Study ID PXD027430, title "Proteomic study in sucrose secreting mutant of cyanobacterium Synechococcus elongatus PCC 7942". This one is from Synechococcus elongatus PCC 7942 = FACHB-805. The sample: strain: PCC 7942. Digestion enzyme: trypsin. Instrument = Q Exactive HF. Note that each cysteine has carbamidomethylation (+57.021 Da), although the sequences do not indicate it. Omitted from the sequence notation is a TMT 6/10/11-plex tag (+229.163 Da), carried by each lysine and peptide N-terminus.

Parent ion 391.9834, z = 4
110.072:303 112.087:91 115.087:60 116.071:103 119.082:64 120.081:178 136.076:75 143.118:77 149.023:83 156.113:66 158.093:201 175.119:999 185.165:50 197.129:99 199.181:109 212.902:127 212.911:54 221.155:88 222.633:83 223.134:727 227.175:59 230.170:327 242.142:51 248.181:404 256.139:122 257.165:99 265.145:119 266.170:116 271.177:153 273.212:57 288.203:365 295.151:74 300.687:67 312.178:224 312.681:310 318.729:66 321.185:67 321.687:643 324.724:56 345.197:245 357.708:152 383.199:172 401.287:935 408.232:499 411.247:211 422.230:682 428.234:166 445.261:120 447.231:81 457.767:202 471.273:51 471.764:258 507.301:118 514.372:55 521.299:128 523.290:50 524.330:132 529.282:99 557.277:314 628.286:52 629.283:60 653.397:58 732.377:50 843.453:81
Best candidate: VRDNEVVLVHR, 99%
Modifications: only the fixed ones
Molecular formula: C65[13C]4H118N21[15N]O19
Theoretical neutral mass: 1563.9048 Da
Share of listed intensity explained: 34%
Taxon: Synechococcus elongatus
Precursor neutral mass: 1563.904 Da
Order not fixed by the main ion series: V1-D3
What each peak is: y(1) = 175.119, y(2) = 312.178, y(3) = 411.247, y(4) = 524.330, y(8)++++ = 242.142, b(3)++ = 300.687, b(4)++ = 357.708, b(5) = 843.453, b(5)++ = 422.230, b(6)++ = 471.764, b(7)++ = 521.299, y(1)-NH3 = 158.093, y(2)-NH3 = 295.151, y(4)-NH3 = 507.301, Imm-H = 110.072, Imm-R-NH3 = 112.087, tag ion = 230.170